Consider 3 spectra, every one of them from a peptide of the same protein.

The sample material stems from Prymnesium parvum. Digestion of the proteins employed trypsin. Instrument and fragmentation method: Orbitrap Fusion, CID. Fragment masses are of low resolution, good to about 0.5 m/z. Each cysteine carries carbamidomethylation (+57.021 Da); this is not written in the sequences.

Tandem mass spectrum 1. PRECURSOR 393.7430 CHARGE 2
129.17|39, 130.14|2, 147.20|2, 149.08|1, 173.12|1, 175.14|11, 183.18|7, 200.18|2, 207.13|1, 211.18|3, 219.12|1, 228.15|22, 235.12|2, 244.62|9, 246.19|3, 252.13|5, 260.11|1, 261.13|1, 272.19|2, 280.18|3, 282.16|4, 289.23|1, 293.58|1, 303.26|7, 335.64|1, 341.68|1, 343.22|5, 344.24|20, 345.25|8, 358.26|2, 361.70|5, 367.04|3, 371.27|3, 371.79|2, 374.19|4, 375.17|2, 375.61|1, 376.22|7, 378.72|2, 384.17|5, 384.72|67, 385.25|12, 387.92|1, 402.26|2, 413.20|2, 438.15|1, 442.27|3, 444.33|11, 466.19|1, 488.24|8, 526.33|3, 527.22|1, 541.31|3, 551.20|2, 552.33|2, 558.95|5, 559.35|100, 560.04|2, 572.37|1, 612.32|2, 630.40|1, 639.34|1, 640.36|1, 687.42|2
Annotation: 175.14 -> y1 +R | 246.19 -> y2 +A | 345.25 -> y3 +V | 444.33 -> y4 +V | 559.35 -> y5 +D | 280.18 -> y5 2+ | 687.42 -> y6 +K | 344.24 -> y6 2+ | 228.15 -> b2 +VK | 343.22 -> b3 +D | 442.27 -> b4 +V | 612.32 -> b6 +VA | 211.18 -> b2-NH3 | 200.18 -> a2 | 384.72 -> p-H2O 2+
Sequences that fit:
- VKDVVAR [99%]

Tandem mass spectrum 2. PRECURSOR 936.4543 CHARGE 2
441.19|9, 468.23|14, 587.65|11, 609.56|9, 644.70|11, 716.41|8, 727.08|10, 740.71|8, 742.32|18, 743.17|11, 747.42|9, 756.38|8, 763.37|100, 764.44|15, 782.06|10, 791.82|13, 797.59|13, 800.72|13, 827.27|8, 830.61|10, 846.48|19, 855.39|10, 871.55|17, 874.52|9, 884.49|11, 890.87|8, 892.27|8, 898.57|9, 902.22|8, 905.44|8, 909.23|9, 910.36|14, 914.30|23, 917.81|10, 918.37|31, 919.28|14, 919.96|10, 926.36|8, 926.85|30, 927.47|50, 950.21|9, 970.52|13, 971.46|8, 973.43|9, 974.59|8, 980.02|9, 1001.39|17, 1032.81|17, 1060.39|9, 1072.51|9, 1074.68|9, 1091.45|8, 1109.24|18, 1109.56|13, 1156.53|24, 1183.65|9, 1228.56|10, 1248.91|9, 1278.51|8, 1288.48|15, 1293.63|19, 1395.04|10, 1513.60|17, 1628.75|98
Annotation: 871.55 -> y9 | 970.52 -> y10 +V | 1156.53 -> y11 +W | 1293.63 -> y12 +H | 716.41 -> b6 | 902.22 -> b7 +W | 1001.39 -> b8 +V | 1072.51 -> b9 +A | 1228.56 -> b11 +GV | 1513.60 -> b14 +VAD | 1628.75 -> b15 +D | 827.27 -> y15-NH3 2+ | 884.49 -> b7-H2O | 874.52 -> a7 | 927.47 -> p-H2O 2+ | 971.46 -> y10 iso1
Sequences that fit:
- MAQFTHWVAGVVADDPK [99%]

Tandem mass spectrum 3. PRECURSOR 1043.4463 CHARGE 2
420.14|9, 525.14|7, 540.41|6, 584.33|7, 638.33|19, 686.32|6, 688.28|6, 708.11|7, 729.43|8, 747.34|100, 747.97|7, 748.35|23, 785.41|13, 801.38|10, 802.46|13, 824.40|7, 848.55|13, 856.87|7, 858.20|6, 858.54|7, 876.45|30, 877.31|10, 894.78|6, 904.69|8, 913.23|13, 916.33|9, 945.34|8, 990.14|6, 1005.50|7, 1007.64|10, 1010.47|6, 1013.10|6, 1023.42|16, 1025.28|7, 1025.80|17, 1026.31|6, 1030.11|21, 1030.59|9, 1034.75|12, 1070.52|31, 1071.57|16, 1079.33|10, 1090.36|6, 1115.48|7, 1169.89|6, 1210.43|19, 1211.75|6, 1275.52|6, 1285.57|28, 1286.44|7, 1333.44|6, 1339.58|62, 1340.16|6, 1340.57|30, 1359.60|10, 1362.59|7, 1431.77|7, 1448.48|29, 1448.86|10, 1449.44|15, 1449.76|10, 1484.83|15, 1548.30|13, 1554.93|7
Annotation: 420.14 -> y4 | 747.34 -> y7 +PTE | 876.45 -> y8 +E | 1023.42 -> y9 +F | 1285.57 -> y11 +DM(+15.99) | 1448.48 -> y12 +Y | 638.33 -> b5 | 801.38 -> b6 +Y | 916.33 -> b7 +D | 1210.43 -> b9 +M(+15.99)F | 1339.58 -> b10 +E | 729.43 -> y7-H2O | 858.54 -> y8-H2O | 1005.50 -> y9-H2O | 1034.75 -> p-H2O 2+ | 877.31 -> y8 iso1 | 1286.44 -> y11 iso1
Sequences that fit:
- IFYDVYDM(+15.99)FEPTEDGTK [99%]

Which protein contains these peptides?
Rab GDP dissociation inhibitor (AB1Y20_017789, A0AB34JPE9).

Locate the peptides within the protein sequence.
MAQFTHWVAGVVADDPK (149-165), VKDVVAR (299-305), IFYDVYDMFEPTEDGTK (416-432).

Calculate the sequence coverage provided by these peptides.
Out of 475 residues, 41; that is 9%.